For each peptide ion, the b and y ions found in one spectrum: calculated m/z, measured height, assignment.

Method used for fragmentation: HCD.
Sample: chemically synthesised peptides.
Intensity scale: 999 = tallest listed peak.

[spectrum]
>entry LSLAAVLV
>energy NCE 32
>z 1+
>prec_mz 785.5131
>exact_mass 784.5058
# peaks
	201.123,192 [b2]
	231.170,274 [y2]
	314.207,233 [b3]
	330.239,41 [y3]
	385.245,438 [b4]
	456.282,999 [b5]
	555.350,753 [b6]
	668.434,110 [b7]

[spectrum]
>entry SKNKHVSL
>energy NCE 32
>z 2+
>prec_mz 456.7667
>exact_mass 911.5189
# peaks
	110.071,150 [immonium H]
	132.102,310 [y1]
	216.134,400 [b2]
	219.134,999 [y2]
	298.169,120 [b5++]
	318.202,50 [y3]
	330.177,180 [b3]
	347.703,539 [b6++]
	391.219,490 [b7++]
	413.251,210 [y7++]
	455.261,390 [y4]
	458.272,230 [b4]
	583.356,160 [y5]
	595.331,220 [b5]
	694.399,519 [b6]
	697.399,589 [y6]
	781.432,40 [b7]
	825.494,30 [y7]

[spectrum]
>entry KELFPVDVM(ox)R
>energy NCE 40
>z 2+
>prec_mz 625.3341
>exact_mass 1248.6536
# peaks
	175.119,500 [y1]
	258.145,466 [b2]
	366.689,100 [y6++]
	371.229,300 [b3]
	421.223,333 [y3]
	518.297,200 [b4]
	536.250,100 [y4]
	635.318,100 [y5]
	732.371,766 [y6]
	879.439,167 [y7]
	928.514,999 [b8]
	992.523,100 [y8]
	1121.566,67 [y9]

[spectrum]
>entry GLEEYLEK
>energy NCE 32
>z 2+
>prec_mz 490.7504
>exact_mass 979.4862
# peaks
	147.113,190 [y1]
	171.113,430 [b2]
	276.155,340 [y2]
	276.655,20 [y4++]
	300.155,40 [b3]
	389.239,270 [y3]
	429.198,10 [b4]
	462.240,10 [y7++]
	552.303,320 [y4]
	681.345,340 [y5]
	810.388,999 [y6]

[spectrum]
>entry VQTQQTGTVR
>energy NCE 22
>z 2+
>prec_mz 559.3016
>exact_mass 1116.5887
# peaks
	175.119,50 [y1]
	228.134,699 [b2]
	274.187,40 [y2]
	329.182,110 [b3]
	375.235,20 [y3]
	395.214,10 [y7++]
	432.257,100 [y4]
	445.738,150 [y8++]
	457.241,60 [b4]
	509.767,170 [y9++]
	533.304,170 [y5]
	585.299,70 [b5]
	661.363,180 [y6]
	686.347,40 [b6]
	789.421,170 [y7]
	890.469,999 [y8]
	943.484,20 [b9]
	1018.528,10 [y9]

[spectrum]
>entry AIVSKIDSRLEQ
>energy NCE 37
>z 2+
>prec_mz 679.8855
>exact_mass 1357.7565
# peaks
	147.076,90 [y1]
	185.128,699 [b2]
	276.119,20 [y2]
	284.197,110 [b3]
	371.229,50 [b4]
	389.203,10 [y3]
	485.788,10 [b9++]
	494.775,120 [y8++]
	499.324,10 [b5]
	538.291,120 [y9++]
	545.304,40 [y4]
	587.825,70 [y10++]
	612.408,30 [b6]
	632.336,999 [y5]
	644.367,20 [y11++]
	727.435,20 [b7]
	747.363,619 [y6]
	860.447,769 [y7]
	970.568,20 [b9]
	988.542,280 [y8]
	1075.574,659 [y9]
	1174.643,300 [y10]